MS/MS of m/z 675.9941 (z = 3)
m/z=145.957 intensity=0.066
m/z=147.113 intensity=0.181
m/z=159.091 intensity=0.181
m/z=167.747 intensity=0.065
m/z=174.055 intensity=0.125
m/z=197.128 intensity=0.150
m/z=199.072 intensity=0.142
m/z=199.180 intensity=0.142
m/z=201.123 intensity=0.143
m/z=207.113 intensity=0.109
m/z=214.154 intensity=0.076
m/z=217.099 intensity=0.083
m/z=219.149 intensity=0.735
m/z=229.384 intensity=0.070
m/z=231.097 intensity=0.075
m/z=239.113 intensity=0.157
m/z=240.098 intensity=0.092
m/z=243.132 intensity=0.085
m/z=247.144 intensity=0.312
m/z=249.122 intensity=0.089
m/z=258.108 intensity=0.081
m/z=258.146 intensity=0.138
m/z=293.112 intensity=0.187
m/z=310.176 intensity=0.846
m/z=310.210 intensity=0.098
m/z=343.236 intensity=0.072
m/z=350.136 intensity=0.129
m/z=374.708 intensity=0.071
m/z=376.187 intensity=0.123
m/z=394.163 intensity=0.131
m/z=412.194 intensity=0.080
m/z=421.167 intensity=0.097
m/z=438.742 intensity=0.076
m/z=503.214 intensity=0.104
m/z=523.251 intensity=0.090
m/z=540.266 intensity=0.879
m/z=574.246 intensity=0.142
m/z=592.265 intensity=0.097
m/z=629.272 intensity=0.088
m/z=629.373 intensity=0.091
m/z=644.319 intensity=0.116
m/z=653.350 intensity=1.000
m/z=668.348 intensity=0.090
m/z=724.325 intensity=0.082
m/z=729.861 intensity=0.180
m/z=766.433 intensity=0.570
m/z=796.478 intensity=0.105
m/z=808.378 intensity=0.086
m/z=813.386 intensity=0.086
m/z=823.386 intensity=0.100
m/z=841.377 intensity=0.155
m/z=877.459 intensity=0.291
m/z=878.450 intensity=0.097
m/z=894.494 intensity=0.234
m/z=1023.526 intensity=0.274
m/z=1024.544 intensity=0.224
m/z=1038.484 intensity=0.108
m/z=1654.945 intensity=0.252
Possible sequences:
1. FVESEFTYEQLLTEYK (99%)
Precursor error: -0.7 ppm
Explained intensity: 60%
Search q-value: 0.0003
Taxon: Flavobacterium johnsoniae
Measured neutral mass: 2024.960 Da
Ion assignments:
m/z=145.957 intensity=0.066 ion=?
m/z=147.113 intensity=0.181 ion=y1
m/z=159.091 intensity=0.181 ion=?
m/z=167.747 intensity=0.065 ion=?
m/z=174.055 intensity=0.125 ion=?
m/z=197.128 intensity=0.150 ion=?
m/z=199.072 intensity=0.142 ion=?
m/z=199.180 intensity=0.142 ion=?
m/z=201.123 intensity=0.143 ion=?
m/z=207.113 intensity=0.109 ion=?
m/z=214.154 intensity=0.076 ion=?
m/z=217.099 intensity=0.083 ion=?
m/z=219.149 intensity=0.735 ion=a2
m/z=229.384 intensity=0.070 ion=?
m/z=231.097 intensity=0.075 ion=internal TE
m/z=239.113 intensity=0.157 ion=?
m/z=240.098 intensity=0.092 ion=internal EQ-H2O
m/z=243.132 intensity=0.085 ion=?
m/z=247.144 intensity=0.312 ion=b2
m/z=249.122 intensity=0.089 ion=internal FT
m/z=258.108 intensity=0.081 ion=internal EQ
m/z=258.146 intensity=0.138 ion=?
m/z=293.112 intensity=0.187 ion=internal YE
m/z=310.176 intensity=0.846 ion=y2
m/z=310.210 intensity=0.098 ion=?
m/z=343.236 intensity=0.072 ion=?
m/z=350.136 intensity=0.129 ion=?
m/z=374.708 intensity=0.071 ion=?
m/z=376.187 intensity=0.123 ion=b3
m/z=394.163 intensity=0.131 ion=internal TYE
m/z=412.194 intensity=0.080 ion=?
m/z=421.167 intensity=0.097 ion=?
m/z=438.742 intensity=0.076 ion=y7-H2O 2+
m/z=503.214 intensity=0.104 ion=?
m/z=523.251 intensity=0.090 ion=?
m/z=540.266 intensity=0.879 ion=y4
m/z=574.246 intensity=0.142 ion=b5-H2O
m/z=592.265 intensity=0.097 ion=b5
m/z=629.272 intensity=0.088 ion=?
m/z=629.373 intensity=0.091 ion=?
m/z=644.319 intensity=0.116 ion=?
m/z=653.350 intensity=1.000 ion=y5
m/z=668.348 intensity=0.090 ion=?
m/z=724.325 intensity=0.082 ion=?
m/z=729.861 intensity=0.180 ion=?
m/z=766.433 intensity=0.570 ion=y6
m/z=796.478 intensity=0.105 ion=?
m/z=808.378 intensity=0.086 ion=?
m/z=813.386 intensity=0.086 ion=?
m/z=823.386 intensity=0.100 ion=?
m/z=841.377 intensity=0.155 ion=?
m/z=877.459 intensity=0.291 ion=y7-NH3
m/z=878.450 intensity=0.097 ion=?
m/z=894.494 intensity=0.234 ion=y7
m/z=1023.526 intensity=0.274 ion=y8
m/z=1024.544 intensity=0.224 ion=?
m/z=1038.484 intensity=0.108 ion=?
m/z=1654.945 intensity=0.252 ion=?

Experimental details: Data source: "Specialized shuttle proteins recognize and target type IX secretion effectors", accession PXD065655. Taxon: Flavobacterium johnsoniae. Experimental condition: strain: CJ1827 (streptomycin-resistant derivative of ATCC 17061); material: cell lysate; medium: Casitone Yeast Extract (CYE); extract: anti-GFP co-immunoprecipitation after DSSO cross-linking. The enzyme used for digestion was trypsin. Spectrometer: Q Exactive Plus. The software merged each recognised isotope cluster into one peak at charge 1.